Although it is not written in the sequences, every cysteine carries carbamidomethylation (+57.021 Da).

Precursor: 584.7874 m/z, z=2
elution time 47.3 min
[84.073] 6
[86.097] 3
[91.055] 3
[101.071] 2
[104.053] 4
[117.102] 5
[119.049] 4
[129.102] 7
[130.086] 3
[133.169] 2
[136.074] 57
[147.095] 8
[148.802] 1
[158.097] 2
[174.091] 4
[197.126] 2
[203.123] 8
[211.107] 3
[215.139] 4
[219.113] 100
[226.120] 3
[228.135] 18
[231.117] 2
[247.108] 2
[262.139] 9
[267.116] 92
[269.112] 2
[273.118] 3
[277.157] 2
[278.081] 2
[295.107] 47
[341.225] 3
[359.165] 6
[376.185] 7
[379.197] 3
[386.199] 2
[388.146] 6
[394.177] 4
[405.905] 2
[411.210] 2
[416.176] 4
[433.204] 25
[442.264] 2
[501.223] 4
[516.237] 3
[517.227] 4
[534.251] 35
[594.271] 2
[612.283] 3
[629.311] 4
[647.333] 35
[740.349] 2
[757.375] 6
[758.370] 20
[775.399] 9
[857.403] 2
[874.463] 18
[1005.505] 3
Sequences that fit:
#1 YMVQLTGNDK: 0.99
Monoisotopic mass: 1167.5594 Da
Explained intensity: 71%
Bonds covered: 8 of 9
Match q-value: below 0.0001
Source protein: Ascorbate-specific PTS system EIIC component (SP_2129, A0A0H2USF7)
Taxon: Streptococcus pneumoniae
Neutral mass: 1167.560 Da
Annotation: Imm-L/I = 86.097 | Imm-Q = 101.071 | Imm-M = 104.053 | y1-18 = 129.102 | y1-17 = 130.086 | Imm-Y = 136.074 | int(LT-18) = 197.126 | int(MV-28) = 203.123 | int(LT) = 215.139 | int(VQ) = 228.135 | int(MV) = 231.117 | y2 = 262.139 | a2 = 267.116 | int(TGN) = 273.118 | b2 = 295.107 | y3 = 376.185 | y7-18^2 = 379.197 | int(TGND) = 388.146 | b3 = 394.177 | y4-17 = 416.176 | y4 = 433.204 | int(VQLT) = 442.264 | y5-18 = 516.237 | y5-17 = 517.227 | y5 = 534.251 | y6 = 647.333 | y7-18 = 757.375 | y7-17 = 758.370 | y7 = 775.399 | y8 = 874.463 | y9 = 1005.505

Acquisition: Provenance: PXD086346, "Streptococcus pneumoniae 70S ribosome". Sample source (organism): Streptococcus pneumoniae TIGR4. Protein digestion was performed with trypsin. Spectra were acquired on Q Exactive HF.